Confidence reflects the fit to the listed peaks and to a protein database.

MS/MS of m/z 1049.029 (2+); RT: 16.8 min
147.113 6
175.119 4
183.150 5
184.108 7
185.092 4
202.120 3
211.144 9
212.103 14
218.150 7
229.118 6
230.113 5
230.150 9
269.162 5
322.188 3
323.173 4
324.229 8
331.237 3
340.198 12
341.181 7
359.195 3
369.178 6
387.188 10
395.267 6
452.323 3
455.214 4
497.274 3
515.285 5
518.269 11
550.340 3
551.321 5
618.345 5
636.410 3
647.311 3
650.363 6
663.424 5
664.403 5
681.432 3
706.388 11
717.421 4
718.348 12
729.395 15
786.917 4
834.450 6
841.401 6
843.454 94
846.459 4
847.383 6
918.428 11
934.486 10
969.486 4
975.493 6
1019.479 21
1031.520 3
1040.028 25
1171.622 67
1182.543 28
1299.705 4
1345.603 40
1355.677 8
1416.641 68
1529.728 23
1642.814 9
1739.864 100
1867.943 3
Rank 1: QTKPLIAYYTAEAEAGNTR
Match confidence: 99%
Elemental formula: C92H145N25O31; Calculated mass: 2096.0538 Da; Share of listed intensity explained: 59%; Cleavages seen: 13 of 18
Assignments:
175.119 y1
518.269 y5
647.311 y6
718.348 y7
918.428 y9
1019.479 y10
1182.543 y11
1345.603 y12
1416.641 y13
1529.728 y14
1642.814 y15
1739.864 y16
1867.943 y17
934.486 y17^2
230.113 b2
681.432 b6
212.103 b2-H2O
340.198 b3-H2O
341.181 b3-NH3
550.340 b5-H2O
551.321 b5-NH3
663.424 b6-H2O
664.403 b6-NH3
202.120 a2
1040.028 prec-H2O^2
183.150 int(PL-CO)
211.144 int(PL)
230.150 int(TK)
324.229 int(PLI)
395.267 int(PLIA)
452.323 int(KPLI)

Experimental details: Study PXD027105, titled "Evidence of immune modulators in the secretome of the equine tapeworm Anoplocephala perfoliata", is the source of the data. Conditions of this sample: organism: Anoplocephala perfoliata; material: excretory-secretory products (culture supernatant of adult worms); medium: supplemented DMEM; time: 5 h in vitro maintenance. The proteins underwent trypsin digestion. MS/MS acquired on Q Exactive HF.